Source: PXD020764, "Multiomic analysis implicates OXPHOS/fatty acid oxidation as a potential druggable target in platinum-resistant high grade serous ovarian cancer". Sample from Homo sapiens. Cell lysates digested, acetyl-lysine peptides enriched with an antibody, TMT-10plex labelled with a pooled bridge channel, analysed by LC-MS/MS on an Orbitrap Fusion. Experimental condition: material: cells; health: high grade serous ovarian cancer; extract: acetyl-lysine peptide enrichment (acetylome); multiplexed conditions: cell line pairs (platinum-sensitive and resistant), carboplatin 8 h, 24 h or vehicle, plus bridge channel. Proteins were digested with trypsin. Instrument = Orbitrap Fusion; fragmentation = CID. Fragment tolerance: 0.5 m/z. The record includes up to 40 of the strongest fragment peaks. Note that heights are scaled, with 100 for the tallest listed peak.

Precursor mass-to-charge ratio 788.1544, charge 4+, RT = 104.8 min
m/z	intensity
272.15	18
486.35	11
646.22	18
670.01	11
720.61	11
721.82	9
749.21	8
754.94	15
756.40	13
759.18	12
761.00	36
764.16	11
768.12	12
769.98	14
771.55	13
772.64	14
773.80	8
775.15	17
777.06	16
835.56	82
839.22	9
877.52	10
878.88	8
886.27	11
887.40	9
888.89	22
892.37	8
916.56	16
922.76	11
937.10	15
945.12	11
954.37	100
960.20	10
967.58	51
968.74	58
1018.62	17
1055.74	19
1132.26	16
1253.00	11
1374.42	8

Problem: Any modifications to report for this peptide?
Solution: Yes, record a TMT 6/10/11-plex tag on the N-terminus, a TMT 6/10/11-plex tag on K1, carbamidomethylation on C10, carbamidomethylation on C11, acetylation on K14 and carbamidomethylation on C17.

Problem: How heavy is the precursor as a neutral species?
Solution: Multiplying (m/z − 1.00728) by 4 gives a neutral mass of 3148.588 Da.

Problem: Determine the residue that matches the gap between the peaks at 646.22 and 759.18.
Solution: With a residue mass of 113.08, leucine or isoleucine (L/I) matches the gap of 112.96.

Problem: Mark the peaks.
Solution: 272.15 is y2 | 486.35 is y4 | 646.22 is y5 | 670.01 is b7 2+ | 720.61 is b8 2+ | 749.21 is b14-H2O 3+ | 759.18 is y6 | 777.06 is b9 2+ | 835.56 is b16 3+ | 888.89 is b17 3+ | 922.76 is b18 3+ | 937.10 is b11 2+ | 960.20 is b19 3+ | 1018.62 is b12 2+ | 1132.26 is b14 2+ | 1253.00 is b16 2+

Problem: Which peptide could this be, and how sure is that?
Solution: (tmt)-K(tmt)YEFSPQTLC(cam)C(cam)YGK(ac)QLC(cam)TIPR
P(correct): 99%
Next best: n/a